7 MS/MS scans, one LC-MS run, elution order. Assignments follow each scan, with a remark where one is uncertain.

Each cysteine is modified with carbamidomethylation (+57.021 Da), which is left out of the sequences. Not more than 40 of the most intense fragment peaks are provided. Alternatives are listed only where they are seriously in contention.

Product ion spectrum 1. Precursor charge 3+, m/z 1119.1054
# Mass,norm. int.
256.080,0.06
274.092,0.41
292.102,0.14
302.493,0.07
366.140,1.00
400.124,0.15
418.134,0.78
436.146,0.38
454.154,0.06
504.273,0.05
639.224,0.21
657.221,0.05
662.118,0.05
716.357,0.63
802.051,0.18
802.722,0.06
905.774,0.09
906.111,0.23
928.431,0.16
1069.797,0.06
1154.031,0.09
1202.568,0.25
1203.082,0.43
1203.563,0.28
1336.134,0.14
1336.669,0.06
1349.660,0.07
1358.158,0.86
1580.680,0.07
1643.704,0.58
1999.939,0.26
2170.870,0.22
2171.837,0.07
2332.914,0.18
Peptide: no peptide assigned
Measured neutral mass: 3354.294 Da

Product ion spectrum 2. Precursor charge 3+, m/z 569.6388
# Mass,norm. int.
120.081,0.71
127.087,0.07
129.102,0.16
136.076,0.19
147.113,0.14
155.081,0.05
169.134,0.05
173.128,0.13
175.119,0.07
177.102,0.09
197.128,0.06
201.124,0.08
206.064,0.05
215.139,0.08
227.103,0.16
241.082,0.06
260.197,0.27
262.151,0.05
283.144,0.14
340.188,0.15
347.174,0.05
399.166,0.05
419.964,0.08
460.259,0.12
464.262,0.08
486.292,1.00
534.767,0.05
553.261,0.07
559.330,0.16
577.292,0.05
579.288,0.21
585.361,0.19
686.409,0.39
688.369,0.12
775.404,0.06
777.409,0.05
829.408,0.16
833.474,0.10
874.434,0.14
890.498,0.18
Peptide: SFAPALTEGRGKGLM(ox)R - 0.90
Precursor mass error: +0.7 ppm | Share of listed intensity explained: 22% | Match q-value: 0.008 | Measured neutral mass: 1705.895 Da
Annotated peaks:
120.081  immonium F
175.119  y1+
688.369  b7+
833.474  y7+
874.434  b9+
890.498  y8+

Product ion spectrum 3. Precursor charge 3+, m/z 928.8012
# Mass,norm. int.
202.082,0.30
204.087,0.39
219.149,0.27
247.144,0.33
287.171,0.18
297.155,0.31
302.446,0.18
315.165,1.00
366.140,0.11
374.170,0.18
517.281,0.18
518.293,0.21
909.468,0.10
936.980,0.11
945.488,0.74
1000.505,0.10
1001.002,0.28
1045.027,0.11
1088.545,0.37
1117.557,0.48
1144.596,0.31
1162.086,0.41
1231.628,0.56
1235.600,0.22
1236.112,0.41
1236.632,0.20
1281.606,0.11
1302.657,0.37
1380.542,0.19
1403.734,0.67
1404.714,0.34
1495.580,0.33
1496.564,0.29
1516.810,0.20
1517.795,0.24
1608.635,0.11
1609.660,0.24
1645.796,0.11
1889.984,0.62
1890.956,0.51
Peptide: NSLFFSAQPFEITASTNNEGNLKVR - 0.90
Precursor mass error: -2.2 ppm | Share of listed intensity explained: 60% | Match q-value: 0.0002 | Measured neutral mass: 2783.382 Da
Annotated peaks:
202.082  b2+
287.171  a3+
297.155  b3-H2O+
315.165  b3+
374.170  int. PFE
936.980  y17-NH3++
945.488  y17++
1000.505  y18-H2O++
1001.002  y18-NH3++
1045.027  y19++
1088.545  y20++
1144.596  y10+
1162.086  y21++
1231.628  y11+
1235.600  y22++
1236.112  y22++ isotope
1302.657  y12+
1403.734  y13+
1516.810  y14+
1889.984  y17+

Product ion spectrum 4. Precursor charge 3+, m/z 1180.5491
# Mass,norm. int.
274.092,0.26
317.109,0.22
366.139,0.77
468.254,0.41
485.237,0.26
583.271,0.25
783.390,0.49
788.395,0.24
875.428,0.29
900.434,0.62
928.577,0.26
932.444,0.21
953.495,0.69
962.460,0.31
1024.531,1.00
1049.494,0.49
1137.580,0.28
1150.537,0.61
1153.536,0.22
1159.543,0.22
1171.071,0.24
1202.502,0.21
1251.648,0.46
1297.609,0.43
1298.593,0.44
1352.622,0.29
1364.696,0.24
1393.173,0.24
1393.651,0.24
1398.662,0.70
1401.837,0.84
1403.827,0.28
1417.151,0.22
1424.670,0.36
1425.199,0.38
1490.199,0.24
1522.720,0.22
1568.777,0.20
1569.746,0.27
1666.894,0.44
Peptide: LSNDMMGSYAEM(ox)KFDHTNSLNIAGLSLDFSSK - 0.85
Precursor mass error: +5.7 ppm | Share of listed intensity explained: 32% | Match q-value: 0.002 | Measured neutral mass: 3538.625 Da
Annotated peaks:
317.109  int. SND
468.254  y4+
583.271  y5+
783.390  y7+
953.495  y9+
1024.531  y10+
1171.071  y21++
1251.648  y12+
1424.670  y26++
1490.199  y27++
1666.894  y16+

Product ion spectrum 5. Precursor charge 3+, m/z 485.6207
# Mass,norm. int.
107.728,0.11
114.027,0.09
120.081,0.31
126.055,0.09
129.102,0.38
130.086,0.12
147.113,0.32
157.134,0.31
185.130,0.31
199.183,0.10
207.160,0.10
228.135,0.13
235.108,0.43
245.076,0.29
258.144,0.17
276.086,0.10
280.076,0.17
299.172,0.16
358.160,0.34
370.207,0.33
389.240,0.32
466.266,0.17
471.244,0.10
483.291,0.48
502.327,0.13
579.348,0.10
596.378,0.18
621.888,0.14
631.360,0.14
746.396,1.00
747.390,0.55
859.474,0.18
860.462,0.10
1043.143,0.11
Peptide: IAIANIIDEIIEK - 0.99
Precursor mass error: +0.7 ppm | Share of listed intensity explained: 70% | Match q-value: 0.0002 | Measured neutral mass: 1453.840 Da
Annotated peaks:
129.102  y1-H2O+
130.086  y1-NH3+
147.113  y1+
157.134  a2+
185.130  b2+
228.135  int. NI
245.076  int. DE
258.144  y2-H2O+
299.172  int. IAN
358.160  int. IDE
370.207  int. AIAN
389.240  y3+
466.266  b5-NH3+
471.244  int. IIDE
483.291  b5+
502.327  y4+
579.348  b6-NH3+
596.378  b6+
631.360  y5+
746.396  y6+
859.474  y7+

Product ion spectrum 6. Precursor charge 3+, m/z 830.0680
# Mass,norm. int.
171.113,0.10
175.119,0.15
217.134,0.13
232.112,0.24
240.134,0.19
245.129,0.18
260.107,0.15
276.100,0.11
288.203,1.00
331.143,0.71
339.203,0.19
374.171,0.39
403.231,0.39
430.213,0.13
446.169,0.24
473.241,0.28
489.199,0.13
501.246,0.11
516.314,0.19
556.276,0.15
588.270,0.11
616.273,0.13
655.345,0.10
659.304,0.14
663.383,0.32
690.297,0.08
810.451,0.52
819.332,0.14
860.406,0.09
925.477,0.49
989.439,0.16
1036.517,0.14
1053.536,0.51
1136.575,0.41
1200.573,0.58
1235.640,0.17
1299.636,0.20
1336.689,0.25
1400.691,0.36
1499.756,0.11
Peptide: GICVADPFEVTVM(ox)QDFFIDLR - 0.99
Precursor mass error: +0.3 ppm | Share of listed intensity explained: 88% | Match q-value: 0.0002 | Measured neutral mass: 2487.182 Da
Annotated peaks:
171.113  b2+
175.119  y1+
217.134  int. PF-CO
232.112  int. CV-CO
245.129  int. PF
260.107  int. CV
276.100  int. M(ox)Q
288.203  y2+
331.143  b3+
374.171  int. PFE
403.231  y3+
430.213  b4+
446.169  int. CVAD
473.241  int. PFEV
489.199  int. DPFE
501.246  b5+
516.314  y4+
616.273  b6+
663.383  y5+
810.451  y6+
925.477  y7+
989.439  b9+
1036.517  y8-NH3+
1053.536  y8+
1136.575  y9-CH4SO+
1200.573  y9+
1235.640  y10-CH4SO+
1299.636  y10+
1336.689  y11-CH4SO+
1400.691  y11+
1499.756  y12+

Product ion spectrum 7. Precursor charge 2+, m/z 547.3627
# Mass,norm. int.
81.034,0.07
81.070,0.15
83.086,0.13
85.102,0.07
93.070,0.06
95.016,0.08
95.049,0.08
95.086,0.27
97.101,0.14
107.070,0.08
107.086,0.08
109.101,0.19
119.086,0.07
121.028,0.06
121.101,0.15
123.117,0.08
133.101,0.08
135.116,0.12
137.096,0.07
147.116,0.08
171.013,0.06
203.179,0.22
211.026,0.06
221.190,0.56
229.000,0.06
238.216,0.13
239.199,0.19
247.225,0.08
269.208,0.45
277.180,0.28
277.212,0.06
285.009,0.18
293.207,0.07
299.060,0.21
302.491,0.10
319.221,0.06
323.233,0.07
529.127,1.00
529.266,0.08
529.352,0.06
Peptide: none found
Measured neutral mass: 1092.711 Da

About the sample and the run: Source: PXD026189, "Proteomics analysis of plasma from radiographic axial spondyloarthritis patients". In terms of species, the sample is from Homo sapiens. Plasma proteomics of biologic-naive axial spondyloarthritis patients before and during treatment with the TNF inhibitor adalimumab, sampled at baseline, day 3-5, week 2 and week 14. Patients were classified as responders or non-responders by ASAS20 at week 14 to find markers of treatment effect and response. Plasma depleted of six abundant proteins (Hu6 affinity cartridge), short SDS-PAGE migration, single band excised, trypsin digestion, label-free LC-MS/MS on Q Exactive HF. Recorded for this sample: material: depleted plasma; treatment: adalimumab; clinical group: axial spondyloarthritis, responder. Cleaved with trypsin. Note that the instrument was Q Exactive HF.